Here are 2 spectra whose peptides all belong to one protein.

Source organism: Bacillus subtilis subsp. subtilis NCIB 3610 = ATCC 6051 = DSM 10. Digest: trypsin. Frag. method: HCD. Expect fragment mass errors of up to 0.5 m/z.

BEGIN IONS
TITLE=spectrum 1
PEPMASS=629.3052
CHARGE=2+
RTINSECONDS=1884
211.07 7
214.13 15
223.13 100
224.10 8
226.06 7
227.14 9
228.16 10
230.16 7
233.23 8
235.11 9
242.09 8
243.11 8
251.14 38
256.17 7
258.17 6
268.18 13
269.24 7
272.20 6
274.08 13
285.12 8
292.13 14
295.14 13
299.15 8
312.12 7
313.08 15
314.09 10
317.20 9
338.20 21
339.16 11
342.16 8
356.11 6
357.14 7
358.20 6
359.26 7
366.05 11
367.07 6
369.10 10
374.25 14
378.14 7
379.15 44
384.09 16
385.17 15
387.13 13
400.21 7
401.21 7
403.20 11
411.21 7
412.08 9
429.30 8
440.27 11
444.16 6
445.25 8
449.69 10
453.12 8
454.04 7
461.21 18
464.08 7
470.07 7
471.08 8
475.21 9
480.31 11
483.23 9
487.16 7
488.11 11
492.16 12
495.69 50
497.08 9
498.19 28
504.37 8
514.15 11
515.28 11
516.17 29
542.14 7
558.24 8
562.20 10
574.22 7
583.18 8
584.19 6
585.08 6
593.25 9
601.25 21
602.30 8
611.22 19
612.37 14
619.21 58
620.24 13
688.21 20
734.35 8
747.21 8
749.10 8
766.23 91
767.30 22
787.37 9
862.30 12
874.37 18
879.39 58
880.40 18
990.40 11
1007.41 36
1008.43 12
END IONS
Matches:
1. SYQLFGSHYR (confident, 99%)
Assignments:
ion	m/z
a2+	223.13
b2+	251.14
y2+	338.20
b3+	379.15
y7++	440.27
a4+	464.08
y3+ or b4-NH3+	475.21
b4+	492.16
y8++	504.37
y4+	562.20
y5+	619.21
y6+	766.23
y6+ 13C	767.30
y7+	879.39
y7+ 13C	880.40
y8+	1007.41
y8+ 13C	1008.43

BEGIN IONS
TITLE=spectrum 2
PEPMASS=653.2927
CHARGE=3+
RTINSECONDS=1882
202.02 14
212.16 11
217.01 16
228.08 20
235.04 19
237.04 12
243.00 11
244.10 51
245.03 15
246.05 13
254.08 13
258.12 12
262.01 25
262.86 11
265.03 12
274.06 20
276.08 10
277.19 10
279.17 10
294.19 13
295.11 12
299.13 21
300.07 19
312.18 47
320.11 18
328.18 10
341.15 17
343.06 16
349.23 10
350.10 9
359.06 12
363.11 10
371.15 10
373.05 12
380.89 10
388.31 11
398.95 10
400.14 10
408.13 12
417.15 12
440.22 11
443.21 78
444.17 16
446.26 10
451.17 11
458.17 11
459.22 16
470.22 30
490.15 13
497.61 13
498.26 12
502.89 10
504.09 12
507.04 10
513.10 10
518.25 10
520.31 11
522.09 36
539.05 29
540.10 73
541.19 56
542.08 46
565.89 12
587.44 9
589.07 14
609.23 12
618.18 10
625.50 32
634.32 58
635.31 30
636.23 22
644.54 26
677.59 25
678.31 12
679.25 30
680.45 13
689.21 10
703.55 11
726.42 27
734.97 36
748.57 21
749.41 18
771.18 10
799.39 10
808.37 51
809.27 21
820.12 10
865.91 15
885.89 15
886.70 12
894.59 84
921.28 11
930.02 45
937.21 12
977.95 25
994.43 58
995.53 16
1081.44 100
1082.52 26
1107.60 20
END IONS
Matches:
1. VAGDFNSWSGEEHVMHR (confident, 99%)
Assignments:
ion	m/z
b3+	228.08
y2-H2O+	294.19
y2+	312.18
b4+	343.06
y3+	443.21
y3+ 13C	444.17
y10++	634.32
y5+	679.25
y12++	734.97
y6+	808.37
y6+ 13C	809.27
y14++	865.91
y15++	894.59
y16++	930.02
y8+	994.43
y8+ 13C	995.53
y9+	1081.44
y9+ 13C	1082.52

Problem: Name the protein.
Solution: 1,4-alpha-glucan branching enzyme GlgB (glgB, P39118).

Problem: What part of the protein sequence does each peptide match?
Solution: SYQLFGSHYR (22-31), VAGDFNSWSGEEHVMHR (53-69).

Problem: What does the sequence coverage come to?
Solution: The coverage comes to 27 of 627 residues, or 4%.